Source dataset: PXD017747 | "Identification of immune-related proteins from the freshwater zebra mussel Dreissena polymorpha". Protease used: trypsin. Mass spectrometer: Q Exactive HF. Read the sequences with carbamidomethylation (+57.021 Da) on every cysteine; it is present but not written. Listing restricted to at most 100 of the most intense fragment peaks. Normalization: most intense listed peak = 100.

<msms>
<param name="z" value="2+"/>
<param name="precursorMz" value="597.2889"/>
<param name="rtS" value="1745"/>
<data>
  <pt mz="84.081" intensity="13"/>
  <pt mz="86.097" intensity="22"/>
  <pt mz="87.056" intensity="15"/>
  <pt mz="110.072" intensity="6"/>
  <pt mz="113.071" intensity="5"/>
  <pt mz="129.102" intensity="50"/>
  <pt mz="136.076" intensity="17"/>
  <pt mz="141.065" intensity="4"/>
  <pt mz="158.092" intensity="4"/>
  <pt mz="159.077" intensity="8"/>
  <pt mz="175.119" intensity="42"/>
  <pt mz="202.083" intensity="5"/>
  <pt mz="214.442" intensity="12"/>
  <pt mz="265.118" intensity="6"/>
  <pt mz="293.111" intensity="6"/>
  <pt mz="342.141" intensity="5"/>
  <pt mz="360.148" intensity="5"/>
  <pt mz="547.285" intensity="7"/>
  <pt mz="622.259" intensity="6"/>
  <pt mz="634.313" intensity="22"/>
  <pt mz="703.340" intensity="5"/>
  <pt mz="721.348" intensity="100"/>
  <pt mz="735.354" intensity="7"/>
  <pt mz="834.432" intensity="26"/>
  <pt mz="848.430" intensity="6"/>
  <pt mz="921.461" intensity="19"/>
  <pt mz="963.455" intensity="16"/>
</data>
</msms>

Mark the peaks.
[(86.097, "immonium L/I"), (87.056, "immonium N"), (141.065, "b2-H2O"), (158.092, "y1-NH3"), (159.077, "b2"), (175.119, "y1"), (202.083, "int NS"), (342.141, "b4-H2O"), (360.148, "b4"), (547.285, "y5"), (634.313, "y6"), (703.340, "y7-H2O"), (721.348, "y7"), (834.432, "y8"), (921.461, "y9")]

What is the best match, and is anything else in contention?
GTNSLSSGSIDR
Reliability: 0.99
Runners-up: nothing close

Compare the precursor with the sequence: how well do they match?
The calculated m/z comes out at 597.2915, for an error of -4.3 ppm.

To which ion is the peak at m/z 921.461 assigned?
m/z 921.461 = y9; the last 9 residues (SLSSGSIDR), charge 1+.

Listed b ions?
b2 and b4.